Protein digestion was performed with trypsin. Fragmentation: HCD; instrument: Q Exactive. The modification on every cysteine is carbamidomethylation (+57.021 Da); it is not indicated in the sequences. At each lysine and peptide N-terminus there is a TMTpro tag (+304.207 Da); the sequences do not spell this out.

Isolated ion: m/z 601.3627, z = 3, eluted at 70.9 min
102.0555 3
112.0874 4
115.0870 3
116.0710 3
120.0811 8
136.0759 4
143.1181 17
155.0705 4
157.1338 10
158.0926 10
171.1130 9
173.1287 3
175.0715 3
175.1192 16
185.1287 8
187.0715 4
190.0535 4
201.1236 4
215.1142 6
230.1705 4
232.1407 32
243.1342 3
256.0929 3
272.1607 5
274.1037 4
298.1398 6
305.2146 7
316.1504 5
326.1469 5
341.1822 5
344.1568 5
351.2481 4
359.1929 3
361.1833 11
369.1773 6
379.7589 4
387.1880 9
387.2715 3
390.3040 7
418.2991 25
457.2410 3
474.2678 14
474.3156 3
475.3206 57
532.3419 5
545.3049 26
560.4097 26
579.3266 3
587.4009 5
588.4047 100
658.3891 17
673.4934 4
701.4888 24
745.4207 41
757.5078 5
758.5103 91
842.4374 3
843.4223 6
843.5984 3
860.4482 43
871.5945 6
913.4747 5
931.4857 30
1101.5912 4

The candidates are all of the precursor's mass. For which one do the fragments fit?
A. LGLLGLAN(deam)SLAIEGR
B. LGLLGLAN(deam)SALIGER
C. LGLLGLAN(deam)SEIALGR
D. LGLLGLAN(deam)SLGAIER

LGLLGLAN(deam)SLAIEGR, choice A. The matched b and y ions number 16 for A, 14 for B, 13 for C and 13 for D.

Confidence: 99%
Identified fragments:
Imm-E	102.0555
Imm-R-NH3	112.0874
int(GL-CO)	143.1181
int(LA-CO)	157.1338
y1-NH3	158.0926
int(GL)	171.1130
int(SL-CO)	173.1287
y1	175.1192
int(LA)	185.1287
int(AN(deam))	187.0715
int(SL)	201.1236
y2-NH3	215.1142
y2	232.1407
int(IE)	243.1342
int(AN(deam)S-H2O)	256.0929
int(SLA)	272.1607
int(AN(deam)S)	274.1037
int(N(deam)SL-H2O)	298.1398
whole tag	305.2146
int(N(deam)SL)	316.1504
y3-NH3	344.1568
y3	361.1833
int(LAN(deam)S)	387.1880
a1	390.3040
b1	418.2991
y4-NH3	457.2410
y4	474.2678
b2	475.3206
y5	545.3049
a3	560.4097
b3	588.4047
y6	658.3891
a4	673.4934
b4	701.4888
y7	745.4207
b5	758.5103
y8-H2O	842.4374
y8-NH3	843.4223
a6	843.5984
y8	860.4482
b6	871.5945
y9-H2O	913.4747
y9	931.4857
y11	1101.5912